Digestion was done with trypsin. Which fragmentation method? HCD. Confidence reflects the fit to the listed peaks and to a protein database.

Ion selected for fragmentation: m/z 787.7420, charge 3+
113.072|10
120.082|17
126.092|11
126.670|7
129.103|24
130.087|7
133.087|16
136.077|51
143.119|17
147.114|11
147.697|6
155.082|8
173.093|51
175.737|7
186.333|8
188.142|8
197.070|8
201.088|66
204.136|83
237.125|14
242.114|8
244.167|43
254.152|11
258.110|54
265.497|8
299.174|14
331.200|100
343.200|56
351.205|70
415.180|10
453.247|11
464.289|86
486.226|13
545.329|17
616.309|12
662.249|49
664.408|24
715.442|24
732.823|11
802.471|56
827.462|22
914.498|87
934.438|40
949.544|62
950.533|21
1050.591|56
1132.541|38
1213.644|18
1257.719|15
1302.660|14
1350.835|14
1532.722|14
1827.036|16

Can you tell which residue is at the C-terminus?
Lysine (K)

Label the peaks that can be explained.
y1: 147.114
y2: 244.167
y3: 331.200
y5: 545.329
y7: 715.442
y8: 802.471
y9: 949.544
y10: 1050.591
y11: 1213.644
b2: 299.174
b9: 934.438
y1-18: 129.103
y1-17: 130.087
b4-18: 453.247
b5-18: 616.309
a1: 143.119
internal AGLT: 343.200
imm F: 120.082
imm Y: 136.077

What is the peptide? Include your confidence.
(ac)-KQATYGDAGLTYTFSGLTLSPK (0.98)